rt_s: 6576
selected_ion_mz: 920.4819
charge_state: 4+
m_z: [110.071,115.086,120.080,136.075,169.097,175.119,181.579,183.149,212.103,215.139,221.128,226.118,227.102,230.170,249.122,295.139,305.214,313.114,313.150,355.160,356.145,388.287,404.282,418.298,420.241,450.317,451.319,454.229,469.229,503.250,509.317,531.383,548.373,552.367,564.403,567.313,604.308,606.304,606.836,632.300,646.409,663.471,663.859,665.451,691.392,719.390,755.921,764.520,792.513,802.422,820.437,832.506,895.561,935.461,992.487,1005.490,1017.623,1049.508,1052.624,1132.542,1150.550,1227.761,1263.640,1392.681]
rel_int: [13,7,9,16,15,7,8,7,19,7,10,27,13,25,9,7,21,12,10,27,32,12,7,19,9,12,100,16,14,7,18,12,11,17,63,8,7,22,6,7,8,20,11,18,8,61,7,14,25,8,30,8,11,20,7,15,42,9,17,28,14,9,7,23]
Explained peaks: 451.319 y(1), 564.403 y(2), 719.390 b(4), 1017.623 y(6), 820.437 b(5), 1132.542 b(9)-H2O, 355.160 internal PQE, 226.118 internal PQ, 792.513 y(4), 1392.681 b(11), 606.304 b(3), 305.214 intact tag, 935.461 b(6), 663.471 y(3), 212.103 internal PN, 509.317 y(6)++, 454.229 internal PQEV, 136.075 imm. Y, 169.097 internal PA, 1150.550 b(9), 227.102 internal EP, 313.150 internal PNT, 1227.761 y(8), 1049.508 b(8), 420.241 b(1), 802.422 b(5)-H2O, 691.392 a(4), 567.313 internal PQEVL, 632.300 internal PNTYGV, 992.487 b(7), 215.139 internal LT, 295.139 internal PNT-H2O, 1263.640 b(10)
Leading candidate: [TMTpro]-DEGLTN[Deamidated]GGTLEPAMPNTYGVEPLPQEVLK[TMTpro]
P(correct): 0.99
PTMs: a TMTpro tag on the N-terminus, deamidation on N6 and a TMTpro tag on K29
Molecular formula: C150[13C]14H262N34[15N]4O54S
Monoisotopic mass: 3677.8995 Da
Mass error: -0.3 ppm
Intensity explained: 66%
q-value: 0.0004
Source protein: DNA replication licensing factor MCM2 (Mcm2, P97310)
Protein positions: 693-721
Organism: Mus musculus
Precursor neutral mass: 3677.898 Da

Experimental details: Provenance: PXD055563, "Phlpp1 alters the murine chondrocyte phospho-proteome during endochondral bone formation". Organism of origin: Mus musculus. Experimental condition: material: chondrocytes; extract: total protein (unenriched); fraction: 04. Enzyme used for proteolysis: trypsin. Instrument | Orbitrap Fusion Lumos.